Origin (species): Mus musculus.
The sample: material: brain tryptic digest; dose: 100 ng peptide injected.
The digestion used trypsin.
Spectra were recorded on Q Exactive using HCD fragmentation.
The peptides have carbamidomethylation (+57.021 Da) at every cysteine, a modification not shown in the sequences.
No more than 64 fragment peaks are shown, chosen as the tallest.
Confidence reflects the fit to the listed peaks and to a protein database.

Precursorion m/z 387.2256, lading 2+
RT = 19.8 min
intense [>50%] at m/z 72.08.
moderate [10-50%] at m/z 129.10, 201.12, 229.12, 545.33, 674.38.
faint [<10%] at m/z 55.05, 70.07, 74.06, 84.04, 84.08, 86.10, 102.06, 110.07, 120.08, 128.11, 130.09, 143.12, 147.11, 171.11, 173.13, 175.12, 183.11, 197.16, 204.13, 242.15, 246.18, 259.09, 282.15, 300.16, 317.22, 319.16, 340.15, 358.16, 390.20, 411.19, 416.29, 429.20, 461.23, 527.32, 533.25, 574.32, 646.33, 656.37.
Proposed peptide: VEEVAVK 99%
Molecular formula: C34H60N8O12
Calculated monoisotopic mass: 772.4331 Da
Mass error: +4.6 ppm
Share of listed intensity explained: 83%
Bond coverage: 6 of 6
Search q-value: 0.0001
Protein: Neurofilament medium polypeptide (Nefm, P08553)
Location: 586-592
Neutral mass: 772.437 Da
Order not shown by the fragments: none
Fragment annotation: 72.08: Imm-V, 84.04: Imm-E-H2O, 84.08: Imm-K-NH3, 102.06: Imm-E, 129.10: y1-H2O, 130.09: y1-NH3, 143.12: internal-VA-CO, 147.11: y1, 171.11: internal-VA, 201.12: a2, 229.12: b2, 246.18: y2, 259.09: internal-EE, 282.15: internal-EVA-H2O, 300.16: internal-EVA, 317.22: y3, 340.15: b3-H2O, 358.16: b3, 416.29: y4, 429.20: internal-EEVA, 527.32: y5-H2O, 545.33: y5, 656.37: y6-H2O, 674.38: y6